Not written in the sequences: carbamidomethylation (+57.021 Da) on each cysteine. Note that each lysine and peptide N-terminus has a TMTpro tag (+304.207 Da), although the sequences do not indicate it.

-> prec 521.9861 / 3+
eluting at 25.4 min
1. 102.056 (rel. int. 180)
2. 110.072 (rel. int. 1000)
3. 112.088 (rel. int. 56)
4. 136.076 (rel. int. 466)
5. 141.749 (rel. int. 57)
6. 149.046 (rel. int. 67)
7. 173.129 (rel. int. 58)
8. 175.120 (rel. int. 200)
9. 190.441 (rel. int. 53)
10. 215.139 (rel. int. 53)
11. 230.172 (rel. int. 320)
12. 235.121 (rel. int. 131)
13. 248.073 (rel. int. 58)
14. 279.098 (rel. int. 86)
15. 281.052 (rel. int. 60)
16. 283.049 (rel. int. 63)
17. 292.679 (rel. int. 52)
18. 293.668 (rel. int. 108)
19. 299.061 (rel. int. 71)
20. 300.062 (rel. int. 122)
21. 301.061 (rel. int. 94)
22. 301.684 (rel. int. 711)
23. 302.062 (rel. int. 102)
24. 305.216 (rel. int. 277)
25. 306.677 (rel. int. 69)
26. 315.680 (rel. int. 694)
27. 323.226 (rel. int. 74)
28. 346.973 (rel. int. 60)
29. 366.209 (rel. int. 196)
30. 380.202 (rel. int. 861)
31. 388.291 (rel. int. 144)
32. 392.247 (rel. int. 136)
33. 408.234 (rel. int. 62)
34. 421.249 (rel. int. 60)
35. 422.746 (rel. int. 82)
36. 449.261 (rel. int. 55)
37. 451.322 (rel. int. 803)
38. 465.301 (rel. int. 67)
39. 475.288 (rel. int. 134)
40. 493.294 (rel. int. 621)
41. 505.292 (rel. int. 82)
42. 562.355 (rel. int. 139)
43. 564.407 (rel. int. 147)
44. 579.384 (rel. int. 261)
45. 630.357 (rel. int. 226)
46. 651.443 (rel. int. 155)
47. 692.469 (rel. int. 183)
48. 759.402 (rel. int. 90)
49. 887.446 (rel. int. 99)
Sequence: STHEILQK
Confidence: 0.99
Formula: C57[13C]14H120N14[15N]4O20; Calculated monoisotopic mass: 1562.9277 Da; Error: +5.6 ppm; Intensity explained: 58%; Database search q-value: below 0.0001; Order taken from the database: none
Labelled peaks: 102.056 -> Imm-E | 110.072 -> Imm-H | 305.216 -> tag ion | 306.677 -> b3-H2O++ | 315.680 -> b3++ | 380.202 -> b4++ | 392.247 -> b1 | 451.322 -> y1 | 465.301 -> a2 | 475.288 -> b2-H2O | 493.294 -> b2 | 562.355 -> y2-NH3 | 579.384 -> y2 | 630.357 -> b3 | 692.469 -> y3 | 759.402 -> b4

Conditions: The sample originates from Mus musculus. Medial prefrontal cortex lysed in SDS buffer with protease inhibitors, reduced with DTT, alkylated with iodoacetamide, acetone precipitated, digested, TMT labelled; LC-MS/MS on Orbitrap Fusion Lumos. The sample: material: medial prefrontal cortex. The digesting enzyme was trypsin. Spectrometer: Orbitrap Fusion Lumos.